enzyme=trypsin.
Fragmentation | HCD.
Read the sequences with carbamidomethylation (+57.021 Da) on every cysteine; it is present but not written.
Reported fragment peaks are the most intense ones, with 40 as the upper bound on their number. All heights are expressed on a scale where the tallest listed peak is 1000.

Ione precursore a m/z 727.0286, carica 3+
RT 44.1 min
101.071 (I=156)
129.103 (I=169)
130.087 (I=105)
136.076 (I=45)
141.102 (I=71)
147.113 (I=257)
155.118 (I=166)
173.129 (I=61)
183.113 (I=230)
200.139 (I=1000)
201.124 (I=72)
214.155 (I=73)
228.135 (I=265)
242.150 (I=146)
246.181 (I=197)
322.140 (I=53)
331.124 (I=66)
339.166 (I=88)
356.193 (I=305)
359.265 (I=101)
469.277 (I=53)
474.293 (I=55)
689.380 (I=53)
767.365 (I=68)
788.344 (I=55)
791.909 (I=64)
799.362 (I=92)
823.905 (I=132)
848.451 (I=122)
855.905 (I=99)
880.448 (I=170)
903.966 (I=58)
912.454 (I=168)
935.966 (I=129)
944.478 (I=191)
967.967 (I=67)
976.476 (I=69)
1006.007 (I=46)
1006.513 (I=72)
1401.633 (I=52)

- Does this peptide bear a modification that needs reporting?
  Yes, this peptide carries oxidation on M6 and oxidation on M12.

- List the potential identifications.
  - NLQLLM[+15.9949]DRVDEM[+15.9949]SQDIVK, 99%

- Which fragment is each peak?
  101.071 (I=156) immonium Q
129.103 (I=169) y1-H2O
130.087 (I=105) y1-NH3
136.076 (I=45) ?
141.102 (I=71) ?
147.113 (I=257) y1
155.118 (I=166) ?
173.129 (I=61) ?
183.113 (I=230) ?
200.139 (I=1000) a2
201.124 (I=72) ?
214.155 (I=73) int(LQ-CO)
228.135 (I=265) b2
242.150 (I=146) int(LQ)
246.181 (I=197) y2
322.140 (I=53) ?
331.124 (I=66) int(SQD)
339.166 (I=88) b3-NH3
356.193 (I=305) b3
359.265 (I=101) y3
469.277 (I=53) b4
474.293 (I=55) y4
689.380 (I=53) y6
767.365 (I=68) y13-CH4SO++
788.344 (I=55) ?
791.909 (I=64) ?
799.362 (I=92) y13++
823.905 (I=132) y14-CH4SO++
848.451 (I=122) ?
855.905 (I=99) y14++
880.448 (I=170) y15-CH4SO++
903.966 (I=58) ?
912.454 (I=168) y15++
935.966 (I=129) ?
944.478 (I=191) y16-CH4SO++
967.967 (I=67) y16-NH3++
976.476 (I=69) y16++
1006.007 (I=46) ?
1006.513 (I=72) ?
1401.633 (I=52) ?